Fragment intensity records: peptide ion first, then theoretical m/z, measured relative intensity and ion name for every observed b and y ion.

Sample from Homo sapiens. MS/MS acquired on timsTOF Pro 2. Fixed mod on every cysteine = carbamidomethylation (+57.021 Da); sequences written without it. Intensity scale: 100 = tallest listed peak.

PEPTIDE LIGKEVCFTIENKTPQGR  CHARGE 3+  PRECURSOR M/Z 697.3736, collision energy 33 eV
[457.252, 100%] "y4";
[645.844, 76%] "y11²⁺";
[558.299, 66%] "y5";
[989.015, 56%] "y17²⁺";
[640.403, 47%] "b6";
[800.433, 40%] "b7";
[839.914, 37%] "y14²⁺";
[521.786, 36%] "y9²⁺";
[932.473, 24%] "y16²⁺";
[645.842, 22%] "b11²⁺";
[929.480, 13%] "y8";
[800.437, 11%] "y7";
[1143.612, 11%] "y10"

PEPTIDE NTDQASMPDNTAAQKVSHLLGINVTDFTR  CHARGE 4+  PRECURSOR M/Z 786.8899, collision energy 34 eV
[1022.527, 100%] "y9";
[216.098, 93%] "b2";
[1199.130, 93%] "y22²⁺";
[786.431, 88%] "y14²⁺";
[693.380, 87%] "y12²⁺";
[738.378, 85%] "y6";
[950.026, 83%] "y17²⁺";
[1204.087, 75%] "b23²⁺";
[331.125, 73%] "b3";
[965.505, 73%] "y8";
[1264.650, 72%] "y23²⁺";
[1135.611, 57%] "y10";
[1093.090, 50%] "y20²⁺";
[538.262, 47%] "y4";
[459.183, 45%] "b4";
[852.421, 40%] "y7";
[985.545, 38%] "y18²⁺";
[617.253, 37%] "b6";
[639.310, 35%] "y5";
[483.256, 25%] "y8²⁺";
[530.221, 23%] "b5";
[423.235, 18%] "y3";
[1150.603, 18%] "y21²⁺"

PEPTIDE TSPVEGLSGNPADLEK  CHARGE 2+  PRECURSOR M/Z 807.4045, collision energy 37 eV
[1225.570, 100%] "b13";
[684.356, 72%] "b7";
[672.356, 60%] "y6";
[1229.601, 48%] "y12";
[786.399, 43%] "y7";
[504.266, 21%] "y4";
[1100.558, 21%] "y11";
[1328.669, 17%] "y13"